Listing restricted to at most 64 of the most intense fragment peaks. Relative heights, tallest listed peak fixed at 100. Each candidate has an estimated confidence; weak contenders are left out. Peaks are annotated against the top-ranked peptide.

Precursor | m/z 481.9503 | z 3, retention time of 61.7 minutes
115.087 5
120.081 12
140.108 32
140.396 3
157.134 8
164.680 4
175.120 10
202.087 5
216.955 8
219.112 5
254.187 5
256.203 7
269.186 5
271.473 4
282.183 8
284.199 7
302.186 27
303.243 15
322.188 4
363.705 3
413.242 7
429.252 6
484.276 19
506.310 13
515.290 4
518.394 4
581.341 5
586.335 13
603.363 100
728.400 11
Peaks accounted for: y1+ +R 175.120 | y2+ +F 322.188 | y3+ +K(prop) 506.310 | y4+ +P 603.363 | y4++ 302.186 | b2+ +K(prop)V 284.199 | b3+ +E 413.242 | b4+ +A 484.276 | b6+ +PF 728.400 | y4-NH3+ 586.335 | a1+ 157.134 | a2+ 256.203 | int(PK(prop)-CO) 254.187 | int(PK(prop)) 282.183 | int(PK(prop)F) 429.252 | immonium F 120.081
Rank 1: K(prop)VEAPFIPK(prop)FR
How sure: 0.50
Other candidates: (prop)-KVEAPFIPK(prop)FR (prob. 0.40)
These differ only in where the modification sits.

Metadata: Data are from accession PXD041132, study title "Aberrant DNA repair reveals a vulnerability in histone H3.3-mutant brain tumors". Sampled organism(s): Homo sapiens. Sample conditions: strain: U2OS; material: cells (histone gel bands from total extract). Proteolysis: trypsin. Instrument: Q Exactive HF (fragmentation by HCD).